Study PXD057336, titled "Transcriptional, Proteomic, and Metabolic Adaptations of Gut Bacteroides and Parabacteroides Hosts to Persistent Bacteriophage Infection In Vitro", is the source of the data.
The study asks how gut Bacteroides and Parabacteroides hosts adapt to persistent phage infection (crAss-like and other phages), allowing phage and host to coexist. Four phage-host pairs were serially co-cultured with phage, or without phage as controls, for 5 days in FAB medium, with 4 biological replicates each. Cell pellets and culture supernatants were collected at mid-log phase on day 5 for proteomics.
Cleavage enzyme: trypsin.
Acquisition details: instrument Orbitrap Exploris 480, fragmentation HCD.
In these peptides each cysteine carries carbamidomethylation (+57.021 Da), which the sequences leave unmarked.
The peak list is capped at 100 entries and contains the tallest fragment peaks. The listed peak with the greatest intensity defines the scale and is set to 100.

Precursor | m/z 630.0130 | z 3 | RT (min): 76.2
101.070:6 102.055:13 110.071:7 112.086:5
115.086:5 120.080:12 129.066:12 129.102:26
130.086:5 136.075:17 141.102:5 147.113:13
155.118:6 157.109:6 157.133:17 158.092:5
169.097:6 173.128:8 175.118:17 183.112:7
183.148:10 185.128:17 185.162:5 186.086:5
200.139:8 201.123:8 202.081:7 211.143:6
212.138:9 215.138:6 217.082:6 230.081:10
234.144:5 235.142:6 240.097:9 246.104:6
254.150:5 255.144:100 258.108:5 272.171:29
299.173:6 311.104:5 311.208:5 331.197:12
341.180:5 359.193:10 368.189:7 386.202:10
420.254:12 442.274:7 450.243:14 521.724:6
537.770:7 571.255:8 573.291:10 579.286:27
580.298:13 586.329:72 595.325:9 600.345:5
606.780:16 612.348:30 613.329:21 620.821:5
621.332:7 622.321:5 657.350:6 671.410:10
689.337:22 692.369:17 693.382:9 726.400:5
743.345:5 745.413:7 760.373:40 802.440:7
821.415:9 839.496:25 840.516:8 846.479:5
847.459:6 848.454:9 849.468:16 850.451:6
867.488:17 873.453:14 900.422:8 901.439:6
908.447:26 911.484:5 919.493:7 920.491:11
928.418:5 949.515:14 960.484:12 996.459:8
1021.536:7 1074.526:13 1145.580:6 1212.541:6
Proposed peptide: LKEQGTPIISEIEFAGR - 99%
Formula: C84H138N22O27; Theoretical neutral mass: 1887.0102 Da; Mass error: +3.7 ppm; Matched intensity: 19%; Cleavages seen: 8 of 16; Protein: UDP-N-acetylmuramoylalanine--D-glutamate ligase (murD, A0AB37M9X7); Measured neutral mass: 1887.017 Da; Order not fixed by the main ion series: L1-T6, P7-I8, F14-G16
Ion assignments: 579.286 y5, 908.447 y8, 839.496 a8, 867.488 b8, 692.369 y6, 175.118 y1, 450.243 y4, 102.055 immonium E, 120.080 immonium F, 821.415 y7, 848.454 b16-H2O++, 1021.536 y9, 157.109 y1-H2O, 101.070 immonium Q, 657.350 b6, 112.086 immonium R-NH3, 158.092 y1-NH3